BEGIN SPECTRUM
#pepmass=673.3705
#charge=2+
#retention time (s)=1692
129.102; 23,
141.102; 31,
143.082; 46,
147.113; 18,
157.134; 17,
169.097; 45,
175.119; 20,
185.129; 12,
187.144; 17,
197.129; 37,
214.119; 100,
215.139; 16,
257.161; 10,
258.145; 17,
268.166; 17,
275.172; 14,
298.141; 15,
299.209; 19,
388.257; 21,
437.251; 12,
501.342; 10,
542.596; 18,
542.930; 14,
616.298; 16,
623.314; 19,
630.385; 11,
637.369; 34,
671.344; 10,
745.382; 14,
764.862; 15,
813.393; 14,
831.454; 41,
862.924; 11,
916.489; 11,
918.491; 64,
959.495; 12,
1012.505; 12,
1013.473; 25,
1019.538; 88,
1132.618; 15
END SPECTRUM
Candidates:
1. AAALTSSDQLLQK - 0.99
Error: +1.2 ppm
Backbone bonds with an ion: 9 of 12
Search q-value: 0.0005
Cleavage: one end was not made by the enzyme
Order taken from the database: S7-Q9
Labelled peaks:
y1 147.113
y2 275.172
y3 388.257
y4 501.342
y7 831.454
y8 918.491
y9 1019.538
y10 1132.618
b2 143.082
b3 214.119
y1-H2O 129.102
y2-H2O 257.161
y2-NH3 258.145
internal-AL-CO 157.134
internal-AL 185.129
internal-LT-CO 187.144
internal-LT-H2O 197.129
internal-LT 215.139

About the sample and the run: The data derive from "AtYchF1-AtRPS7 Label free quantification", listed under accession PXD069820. The sample material stems from Arabidopsis thaliana. Sample conditions: material: whole seedlings; time: 11 days old. The digestion used trypsin. The spectra come from Orbitrap Fusion Lumos, and fragmentation was by HCD.